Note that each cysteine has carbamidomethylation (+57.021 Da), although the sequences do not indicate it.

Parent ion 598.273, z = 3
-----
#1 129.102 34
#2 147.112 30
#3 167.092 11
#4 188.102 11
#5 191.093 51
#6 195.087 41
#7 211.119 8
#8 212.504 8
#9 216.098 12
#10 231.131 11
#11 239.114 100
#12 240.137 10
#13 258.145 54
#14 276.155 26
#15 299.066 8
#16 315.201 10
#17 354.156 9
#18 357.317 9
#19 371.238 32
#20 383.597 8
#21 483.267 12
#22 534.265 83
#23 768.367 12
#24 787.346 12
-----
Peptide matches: {"THNTTSGVAHHMAGDEK": 0.90}
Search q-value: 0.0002
Fragment annotation: 239.11: b2; 258.15: y2-H2O; 129.10: y1-H2O; 147.11: y1; 276.16: y2; 787.35: y7; 211.12: a2

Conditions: The biological material was derived from Streptomyces rimosus subsp. rimosus. The peptides come from proteins digested with trypsin. Recorded on Q Exactive HF. Fragments with a clear isotope pattern were recalculated as singly charged ions.